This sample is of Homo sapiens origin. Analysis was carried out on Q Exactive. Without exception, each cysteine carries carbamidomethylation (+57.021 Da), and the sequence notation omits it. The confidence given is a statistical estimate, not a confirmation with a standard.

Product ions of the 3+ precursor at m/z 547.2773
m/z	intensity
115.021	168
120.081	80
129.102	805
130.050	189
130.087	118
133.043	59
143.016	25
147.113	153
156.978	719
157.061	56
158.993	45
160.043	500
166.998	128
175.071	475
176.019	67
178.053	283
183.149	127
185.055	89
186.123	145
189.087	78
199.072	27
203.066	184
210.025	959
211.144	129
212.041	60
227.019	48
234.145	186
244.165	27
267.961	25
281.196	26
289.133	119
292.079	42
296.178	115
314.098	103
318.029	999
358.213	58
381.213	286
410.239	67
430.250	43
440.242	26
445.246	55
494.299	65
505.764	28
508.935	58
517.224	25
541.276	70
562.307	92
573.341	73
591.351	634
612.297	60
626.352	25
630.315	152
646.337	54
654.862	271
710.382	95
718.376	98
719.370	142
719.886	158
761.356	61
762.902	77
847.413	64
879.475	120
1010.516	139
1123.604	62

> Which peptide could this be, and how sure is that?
{"DSEGKLMCKPIFSK": "firm, 99%"}

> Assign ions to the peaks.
{"147.113": "y1", "234.145": "y2", "381.213": "y3", "494.299": "y4", "591.351": "y5", "296.178": "y5++", "879.475": "y7", "440.242": "y7++", "1010.516": "y8", "505.764": "y8++", "1123.604": "y9", "562.307": "y9++", "626.352": "y10++", "654.862": "y11++", "762.902": "y13++", "508.935": "y13+++", "203.066": "b2", "517.224": "b5", "630.315": "b6", "761.356": "b7", "129.102": "y1-H2O", "130.087": "y1-NH3", "573.341": "y5-H2O", "710.382": "y12-H2O++", "185.055": "b2-H2O", "314.098": "b3-H2O", "612.297": "b6-H2O", "175.071": "a2", "541.276": "parent-H2O+++", "358.213": "internal PIF", "430.250": "internal GKLM", "445.246": "internal PIFS", "120.081": "imm(F)", "133.043": "imm(C(cam))"}